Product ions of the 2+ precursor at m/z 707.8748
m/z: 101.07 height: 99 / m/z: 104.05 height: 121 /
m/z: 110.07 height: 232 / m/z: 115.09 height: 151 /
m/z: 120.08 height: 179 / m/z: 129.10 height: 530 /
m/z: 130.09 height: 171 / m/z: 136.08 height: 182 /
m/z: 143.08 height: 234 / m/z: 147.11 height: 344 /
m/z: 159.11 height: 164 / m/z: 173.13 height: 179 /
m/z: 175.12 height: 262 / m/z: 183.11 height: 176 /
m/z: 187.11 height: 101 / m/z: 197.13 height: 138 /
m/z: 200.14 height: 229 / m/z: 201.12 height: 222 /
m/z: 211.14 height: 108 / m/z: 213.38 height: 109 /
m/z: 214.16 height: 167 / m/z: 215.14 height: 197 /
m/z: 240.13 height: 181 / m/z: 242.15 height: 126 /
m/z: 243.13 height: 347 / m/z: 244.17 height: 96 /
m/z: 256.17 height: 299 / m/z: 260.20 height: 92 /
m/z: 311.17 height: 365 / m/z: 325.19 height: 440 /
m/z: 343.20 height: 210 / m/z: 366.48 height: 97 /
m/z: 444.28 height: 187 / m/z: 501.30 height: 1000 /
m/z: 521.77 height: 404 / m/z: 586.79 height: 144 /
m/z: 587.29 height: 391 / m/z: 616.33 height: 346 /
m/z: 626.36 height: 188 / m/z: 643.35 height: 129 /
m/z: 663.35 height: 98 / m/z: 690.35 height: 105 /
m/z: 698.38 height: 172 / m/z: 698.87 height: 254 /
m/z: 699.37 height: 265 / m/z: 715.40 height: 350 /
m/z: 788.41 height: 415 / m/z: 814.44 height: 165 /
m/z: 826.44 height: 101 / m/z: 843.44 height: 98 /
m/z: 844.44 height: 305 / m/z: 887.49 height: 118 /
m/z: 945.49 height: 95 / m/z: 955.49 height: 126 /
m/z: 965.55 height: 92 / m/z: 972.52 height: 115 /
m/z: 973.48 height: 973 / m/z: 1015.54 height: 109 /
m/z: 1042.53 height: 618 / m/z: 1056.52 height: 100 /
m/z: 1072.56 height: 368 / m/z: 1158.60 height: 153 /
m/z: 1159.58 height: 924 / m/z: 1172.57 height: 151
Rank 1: AAISVEEVN[Deamidated]GPSIK, 70% / AALSVEEVN[Deamidated]GPSIK, 30%
These differ only by I and L, which have the same mass.
Annotation (first sequence): y5 (501.30), y9 (973.48), y11 (1159.58), y1-H2O (129.10), b4-H2O (325.19), y10 (1072.56), y7 (715.40), y6 (616.33), y1 (147.11), y8 (844.44), b3 (256.17), precursor-H2O++ iso1 (699.37), precursor-H2O++ (698.87), b2 (143.08), IS internal (201.12), b4 (343.20), y4 (444.28), IS-CO internal (173.13), IS-H2O internal (183.11), y1-NH3 (130.09), SV-CO internal (159.11), a2 (115.09), y9-H2O (955.49), SV internal (187.11), y8-H2O (826.44), y13-H2O++ (663.35), y2 (260.20)

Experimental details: Biological source: Maribacter sp. MAR_2009_72. Conditions of this sample: strain: MAR_2009_72 (DSM 29384); material: cells; medium: HaHa_100V with 0.3 g/L casamino acids; treatment: galactose; dose: 2 g/L; time: harvest at OD600 0.25. Enzymatic digestion was performed using trypsin. Mass spectrometer Q Exactive HF, fragmentation HCD.